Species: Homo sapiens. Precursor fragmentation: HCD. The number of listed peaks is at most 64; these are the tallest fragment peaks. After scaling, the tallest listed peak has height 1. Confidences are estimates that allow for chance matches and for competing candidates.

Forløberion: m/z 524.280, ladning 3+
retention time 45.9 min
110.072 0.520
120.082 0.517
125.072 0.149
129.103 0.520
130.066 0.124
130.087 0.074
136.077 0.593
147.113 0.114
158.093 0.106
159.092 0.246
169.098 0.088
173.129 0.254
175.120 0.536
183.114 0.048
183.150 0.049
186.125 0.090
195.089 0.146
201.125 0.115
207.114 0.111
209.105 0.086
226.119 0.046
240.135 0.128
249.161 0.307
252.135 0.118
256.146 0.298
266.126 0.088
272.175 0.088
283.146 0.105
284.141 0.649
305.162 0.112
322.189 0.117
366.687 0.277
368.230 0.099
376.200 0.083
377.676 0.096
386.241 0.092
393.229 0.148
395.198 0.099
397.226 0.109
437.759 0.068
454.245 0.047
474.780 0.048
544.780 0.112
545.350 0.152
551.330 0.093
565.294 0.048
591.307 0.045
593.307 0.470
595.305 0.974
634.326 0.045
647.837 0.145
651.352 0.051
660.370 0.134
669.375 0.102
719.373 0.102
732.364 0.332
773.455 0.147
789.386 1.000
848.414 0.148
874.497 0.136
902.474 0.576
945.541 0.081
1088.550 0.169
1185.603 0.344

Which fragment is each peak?
y1 +R	175.120
y2 +F	322.189
y3 +A	393.229
y5 +AM	595.305
y6 +H	732.364
y6++	366.687
y7 +G	789.386
y7++	395.198
y8 +L	902.474
y9 +W	1088.550
y9++	544.780
y10 +P	1185.603
y10++	593.307
b2 +KG	186.125
b4 +TV	386.241
b6 +PW	669.375
y1-NH3	158.093
y2-NH3	305.162
y3-NH3	376.200
y11-NH3++	634.326
b2-NH3	169.098
b4-H2O	368.230
int(TV-CO)	173.129
int(TV-H2O)	183.114
int(GH)	195.089
int(TV)	201.125
int(HA)	209.105
int(PW-CO)	256.146
int(GHA)	266.126
int(PW)	284.141
int(PWL)	397.226
int(PWLG)	454.245
int(PWLGH)	591.307
immonium H	110.072
immonium F	120.082
immonium W	159.092

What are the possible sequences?
KGTVPWLGHAMAFR - 0.90

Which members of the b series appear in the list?
b2, b4 and b6.

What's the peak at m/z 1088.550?
At m/z 1088.550: y9, corresponding to the last 9 residues (WLGHAMAFR), charge 1+.

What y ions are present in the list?
y1, y2, y3, y5, y6, y7, y8, y9 and y10.